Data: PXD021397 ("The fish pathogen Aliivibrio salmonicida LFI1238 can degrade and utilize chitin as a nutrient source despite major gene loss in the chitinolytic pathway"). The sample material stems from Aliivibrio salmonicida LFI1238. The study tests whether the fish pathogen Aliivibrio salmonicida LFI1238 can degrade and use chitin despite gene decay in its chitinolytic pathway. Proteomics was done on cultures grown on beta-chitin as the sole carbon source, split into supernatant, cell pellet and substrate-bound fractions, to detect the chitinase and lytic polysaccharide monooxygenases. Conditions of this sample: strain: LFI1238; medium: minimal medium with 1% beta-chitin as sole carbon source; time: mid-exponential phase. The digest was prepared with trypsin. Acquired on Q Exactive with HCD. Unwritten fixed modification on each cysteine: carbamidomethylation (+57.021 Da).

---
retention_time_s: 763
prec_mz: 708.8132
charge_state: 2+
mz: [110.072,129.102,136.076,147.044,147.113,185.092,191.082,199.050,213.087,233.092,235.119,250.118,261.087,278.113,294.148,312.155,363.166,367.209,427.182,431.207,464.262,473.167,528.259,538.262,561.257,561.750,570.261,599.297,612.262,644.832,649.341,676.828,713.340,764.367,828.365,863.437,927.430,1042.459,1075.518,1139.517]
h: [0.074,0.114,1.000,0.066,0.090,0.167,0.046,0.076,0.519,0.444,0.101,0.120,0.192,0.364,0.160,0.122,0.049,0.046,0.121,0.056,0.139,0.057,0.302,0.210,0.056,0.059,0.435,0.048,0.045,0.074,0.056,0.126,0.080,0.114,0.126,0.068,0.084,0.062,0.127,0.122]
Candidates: {"YNPDVDNAPHM(ox)K": 0.99}
Elemental formula: C60H89N17O21S | Mass error: -1.5 ppm | Bonds covered: 10 of 11 | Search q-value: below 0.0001 | From protein: Succinate dehydrogenase iron-sulfur subunit (sdhB, B6EHV3)
Marked peaks:
- y1, 147.11
- y2, 294.15
- y3, 431.21
- y4, 528.26
- y5, 599.30
- y6, 713.34
- y7, 828.37
- y8, 927.43
- y9, 1042.46
- y10, 1139.52
- y10 2+, 570.26
- b2, 278.11
- y1-H2O, 129.10
- y3-CH4SO, 367.21
- y4-CH4SO, 464.26
- y6-CH4SO, 649.34
- y7-CH4SO, 764.37
- y8-CH4SO, 863.44
- y10-CH4SO, 1075.52
- y10-CH4SO 2+, 538.26
- y10-H2O 2+, 561.26
- y10-NH3 2+, 561.75
- b2-NH3, 261.09
- b4-NH3, 473.17
- a2, 250.12
- internal PD-CO, 185.09
- internal PD, 213.09
- internal PH, 235.12
- internal PDV, 312.16
- internal PDVD, 427.18
- internal PDVDNA, 612.26
- imm(H), 110.07
- imm(Y), 136.08